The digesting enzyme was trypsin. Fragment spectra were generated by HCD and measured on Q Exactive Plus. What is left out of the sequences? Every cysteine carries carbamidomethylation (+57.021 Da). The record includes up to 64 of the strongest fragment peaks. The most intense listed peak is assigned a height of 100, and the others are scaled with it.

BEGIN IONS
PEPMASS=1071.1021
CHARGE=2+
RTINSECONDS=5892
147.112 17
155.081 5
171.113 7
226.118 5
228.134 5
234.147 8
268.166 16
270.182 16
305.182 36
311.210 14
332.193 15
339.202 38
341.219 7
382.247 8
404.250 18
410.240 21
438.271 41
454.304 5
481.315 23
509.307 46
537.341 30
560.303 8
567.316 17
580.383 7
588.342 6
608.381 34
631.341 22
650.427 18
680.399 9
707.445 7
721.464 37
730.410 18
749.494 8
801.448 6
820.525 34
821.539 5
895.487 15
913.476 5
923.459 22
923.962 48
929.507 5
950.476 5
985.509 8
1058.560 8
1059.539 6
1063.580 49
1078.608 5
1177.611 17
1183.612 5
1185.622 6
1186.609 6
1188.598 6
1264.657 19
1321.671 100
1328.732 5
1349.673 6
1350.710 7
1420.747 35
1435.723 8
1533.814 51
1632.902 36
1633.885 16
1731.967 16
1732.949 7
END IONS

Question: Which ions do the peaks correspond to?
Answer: 147.112 = y(1) +K, 234.147 = y(2) +S, 305.182 = y(3) +A, 404.250 = y(4) +V, 567.316 = y(5) +Y, 680.399 = y(6) +I, 895.487 = y(8) +SQ, 1063.580 = y(10) +PA, 1177.611 = y(11) +N, 1264.657 = y(12) +S, 1321.671 = y(13) +G, 1420.747 = y(14) +V, 1533.814 = y(15) +L, 1632.902 = y(16) +V, 1731.967 = y(17) +V, 226.118 = b(3) +APG, 339.202 = b(4) +L, 410.240 = b(5) +A, 509.307 = b(6) +V, 608.381 = b(7) +V, 721.464 = b(8) +L, 820.525 = b(9) +V, 1078.608 = b(12) +GSN, 311.210 = a(4), 382.247 = a(5), 481.315 = a(6), 580.383 = a(7), 155.081 = internal PG, 171.113 = internal GL, 268.166 = internal PGL, 270.182 = internal AVV, 341.219 = internal GLAV, 438.271 = internal PGLAV, 537.341 = internal PGLAVV

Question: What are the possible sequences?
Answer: APGLAVVLVGSNPASQIYVASK (prob. 99%)

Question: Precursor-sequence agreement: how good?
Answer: The theoretical m/z is 1071.1019, which gives an error of +0.2 ppm.

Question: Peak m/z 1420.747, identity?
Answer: The annotation at m/z 1420.747 is y(14), which stands for the last 14 residues (VGSNPASQIYVASK), charge 1+.